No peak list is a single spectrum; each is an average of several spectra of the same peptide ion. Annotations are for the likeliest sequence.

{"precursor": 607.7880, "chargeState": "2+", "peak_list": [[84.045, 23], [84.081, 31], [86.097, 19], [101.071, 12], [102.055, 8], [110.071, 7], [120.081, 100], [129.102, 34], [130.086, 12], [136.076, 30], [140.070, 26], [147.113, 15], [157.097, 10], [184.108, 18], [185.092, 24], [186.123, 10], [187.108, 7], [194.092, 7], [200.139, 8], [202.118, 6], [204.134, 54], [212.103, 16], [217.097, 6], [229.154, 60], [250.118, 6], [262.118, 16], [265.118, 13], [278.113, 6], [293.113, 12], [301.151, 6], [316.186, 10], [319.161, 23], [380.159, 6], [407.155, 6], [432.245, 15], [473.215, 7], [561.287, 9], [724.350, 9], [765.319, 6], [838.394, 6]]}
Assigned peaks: 147.11 y1, 204.13 y2, 319.16 y3, 432.25 y4, 561.29 y5, 724.35 y6, 838.39 y7, 129.10 y1-H2O, 130.09 y1-NH3, 186.12 y2-H2O, 187.11 y2-NH3, 301.15 y3-H2O, 212.10 b2-H2O, 473.22 b4-H2O, 765.32 b6-H2O, 101.07 a1, 202.12 a2, 250.12 internal-NY-CO, 262.12 internal-FN, 265.12 internal-YE-CO, 278.11 internal-NY, 293.11 internal-YE, 407.16 internal-NYE, 84.05 imm. E-H2O, 84.08 imm. K-NH3, 86.10 imm. L/I, 102.06 imm. E, 120.08 imm. F, 136.08 imm. Y
Shortlist:
  QTFNYELDGK: 0.99
Chemical formula: C54H79N13O19
Share of listed intensity explained: 74%
Cleavages seen: 7 of 9
Residues the ladder does not order: Q1-F3

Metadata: This sample is of Escherichia coli origin. Fragmentation: HCD.